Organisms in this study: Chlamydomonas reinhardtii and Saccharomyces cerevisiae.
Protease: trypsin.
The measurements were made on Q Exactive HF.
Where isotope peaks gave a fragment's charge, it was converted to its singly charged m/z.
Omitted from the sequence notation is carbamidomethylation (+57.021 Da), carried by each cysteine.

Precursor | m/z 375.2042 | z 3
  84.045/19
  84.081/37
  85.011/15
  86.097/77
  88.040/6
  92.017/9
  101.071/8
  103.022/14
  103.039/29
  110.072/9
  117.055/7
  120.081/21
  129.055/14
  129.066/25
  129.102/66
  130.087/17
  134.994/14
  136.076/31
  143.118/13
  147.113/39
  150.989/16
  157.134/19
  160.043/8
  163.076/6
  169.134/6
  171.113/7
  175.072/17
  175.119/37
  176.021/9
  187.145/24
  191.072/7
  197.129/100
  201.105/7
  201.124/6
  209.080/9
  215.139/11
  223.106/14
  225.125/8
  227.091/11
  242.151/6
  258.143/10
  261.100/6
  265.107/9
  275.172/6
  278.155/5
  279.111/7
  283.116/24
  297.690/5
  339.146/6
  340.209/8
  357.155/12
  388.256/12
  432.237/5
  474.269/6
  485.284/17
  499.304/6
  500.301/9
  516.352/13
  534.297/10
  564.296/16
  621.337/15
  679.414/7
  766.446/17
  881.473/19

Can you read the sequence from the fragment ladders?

Precursor record: m/z 375.2042 | charge 3+ | neutral mass 1122.591 Da.

y ions, from the C-terminus, starting at water plus a proton (19.018):
y1 147.113: +128.095 = K
y2 275.172: +128.059 = Q
y3 388.256: +113.084 = L/I
y4 516.352: +128.096 = K
y5 679.414: +163.062 = Y
y6 766.446: +87.032 = S
y7 881.473: +115.027 = D
From the last y ion to the intact peptide (MH+): 242.13 = possibly E + L/I, or K + N

These steps get as far as (242.13 Da)DSYKLQK, leaving the gaps open. L is written for L/I.

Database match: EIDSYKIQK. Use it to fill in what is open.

242.13 Da is EI, whose residues add up to 242.127.
Whole peptide: calculated 1122.592 Da, measured 1122.591.

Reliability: 0.99
Peak annotations: [(86.097, "immonium L/I"), (129.102, "y1-H2O+"), (147.113, "y1+"), (84.081, "immonium K-NH3"), (136.076, "immonium Y"), (84.045, "immonium E-H2O"), (881.473, "y7+"), (130.087, "y1-NH3+"), (766.446, "y6+"), (516.352, "y4+"), (388.256, "y3+"), (215.139, "a2+"), (258.143, "y2-NH3+"), (225.125, "b2-H2O+"), (101.071, "immonium Q"), (340.209, "y5++"), (679.414, "y5+"), (275.172, "y2+"), (88.040, "immonium D"), (432.237, "y7-H2O++")]